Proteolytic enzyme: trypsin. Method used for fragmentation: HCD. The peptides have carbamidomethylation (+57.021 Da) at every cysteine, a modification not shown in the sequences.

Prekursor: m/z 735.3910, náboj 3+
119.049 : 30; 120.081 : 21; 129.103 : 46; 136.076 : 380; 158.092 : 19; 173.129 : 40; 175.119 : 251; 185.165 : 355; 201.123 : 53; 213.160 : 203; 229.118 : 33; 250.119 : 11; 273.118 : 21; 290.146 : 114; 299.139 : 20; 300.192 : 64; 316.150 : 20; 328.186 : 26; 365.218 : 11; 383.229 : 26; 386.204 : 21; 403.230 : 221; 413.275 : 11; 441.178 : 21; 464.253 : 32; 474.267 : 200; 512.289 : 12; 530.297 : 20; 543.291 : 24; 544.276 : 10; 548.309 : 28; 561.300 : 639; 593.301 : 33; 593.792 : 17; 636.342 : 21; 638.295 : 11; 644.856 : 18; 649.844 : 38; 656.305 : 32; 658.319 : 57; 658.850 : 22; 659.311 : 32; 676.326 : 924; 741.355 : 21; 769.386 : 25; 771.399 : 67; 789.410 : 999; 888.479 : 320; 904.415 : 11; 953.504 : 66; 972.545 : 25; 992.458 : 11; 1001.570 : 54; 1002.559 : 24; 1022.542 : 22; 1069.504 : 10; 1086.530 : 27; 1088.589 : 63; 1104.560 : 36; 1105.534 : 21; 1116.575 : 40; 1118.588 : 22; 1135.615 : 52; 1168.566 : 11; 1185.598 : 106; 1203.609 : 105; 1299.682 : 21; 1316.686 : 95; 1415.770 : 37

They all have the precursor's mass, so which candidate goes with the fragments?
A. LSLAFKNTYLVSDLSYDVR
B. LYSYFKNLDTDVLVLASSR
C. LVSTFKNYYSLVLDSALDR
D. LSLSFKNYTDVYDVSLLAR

C, peptide LVSTFKNYYSLVLDSALDR. In terms of matched b and y ions, the counts are 2 for A, 2 for B, 19 for C and 4 for D.

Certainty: 0.99
What each peak is:
| m/z | ion |
|---|---|
| 175.119 | y1 |
| 290.146 | y2 |
| 403.230 | y3 |
| 474.267 | y4 |
| 561.300 | y5 |
| 676.326 | y6 |
| 789.410 | y7 |
| 888.479 | y8 |
| 1001.570 | y9 |
| 1088.589 | y10 |
| 213.160 | b2 |
| 300.192 | b3 |
| 548.309 | b5 |
| 953.504 | b8 |
| 1116.575 | b9 |
| 1203.609 | b10 |
| 1316.686 | b11 |
| 658.850 | b11²⁺ |
| 1415.770 | b12 |
| 158.092 | y1-NH3 |
| 273.118 | y2-NH3 |
| 386.204 | y3-NH3 |
| 543.291 | y5-H2O |
| 544.276 | y5-NH3 |
| 658.319 | y6-H2O |
| 771.399 | y7-H2O |
| 383.229 | b4-H2O |
| 530.297 | b5-H2O |
| 1185.598 | b10-H2O |
| 593.301 | b10-H2O²⁺ |
| 593.792 | b10-NH3²⁺ |
| 649.844 | b11-H2O²⁺ |
| 185.165 | a2 |
| 173.129 | SL-CO internal |
| 201.123 | SL internal |
| 229.118 | LD internal |
| 316.150 | LDS internal |
| 328.186 | VLD internal |
| 413.275 | SLVL internal |
| 441.178 | NYY internal |
| 464.253 | STFK internal |
| 120.081 | immonium F |
| 136.076 | immonium Y |